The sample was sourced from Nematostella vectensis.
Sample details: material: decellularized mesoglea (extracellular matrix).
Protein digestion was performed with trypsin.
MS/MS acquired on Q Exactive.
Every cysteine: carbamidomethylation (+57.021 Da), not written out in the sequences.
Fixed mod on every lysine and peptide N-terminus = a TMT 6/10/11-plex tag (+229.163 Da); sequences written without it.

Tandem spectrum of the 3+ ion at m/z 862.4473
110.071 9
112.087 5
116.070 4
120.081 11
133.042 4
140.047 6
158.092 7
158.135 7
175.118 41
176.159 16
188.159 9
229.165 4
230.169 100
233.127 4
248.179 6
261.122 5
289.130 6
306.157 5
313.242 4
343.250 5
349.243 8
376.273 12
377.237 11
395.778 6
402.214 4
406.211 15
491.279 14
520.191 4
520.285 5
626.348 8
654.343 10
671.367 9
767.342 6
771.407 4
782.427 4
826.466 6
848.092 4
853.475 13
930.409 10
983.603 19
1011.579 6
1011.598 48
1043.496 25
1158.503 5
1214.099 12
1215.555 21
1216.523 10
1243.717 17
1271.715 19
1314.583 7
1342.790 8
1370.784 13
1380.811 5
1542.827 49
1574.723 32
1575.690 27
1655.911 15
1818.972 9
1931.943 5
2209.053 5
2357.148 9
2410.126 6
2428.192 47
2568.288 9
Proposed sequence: FNYKPYVGDIYSCTLMR (prob. 0.99)
Modifications: only the fixed ones
Elemental formula: C113[13C]8H183N25[15N]2O31S2
Error: -0.9 ppm
Backbone bonds with an ion: 12 of 16
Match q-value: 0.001
Protein match: Cullin-associated NEDD8-dissociated protein 1 (NEMVEDRAFT_v1g128552, A7SR99)
Position in protein: 561-577
Taxon: Nematostella vectensis
Precursor neutral mass: 2584.320 Da
Order not shown by the fragments: P5-Y6, G8-D9, S12-C13, T14-L15
Annotation:
112.087,Imm-R-NH3
120.081,Imm-F
133.042,Imm-C(cam)
158.092,y_1-NH3+
175.118,y_1+
230.169,tag ion
233.127,int(PY-CO)
261.122,int(PY)
289.130,y_2-NH3+
306.157,y_2+
349.243,a_1+
377.237,b_1+
402.214,y_3-NH3+
491.279,b_2+
520.285,y_4+
626.348,a_3+
654.343,b_3+
767.342,y_6+
930.409,y_7+
983.603,a_4+
1011.598,b_4+
1043.496,y_8+
1215.555,y_10+
1243.717,a_6+
1271.715,b_6+
1342.790,a_7+
1370.784,b_7+
1542.827,b_9+
1574.723,y_13+
1655.911,b_10+
1818.972,b_11+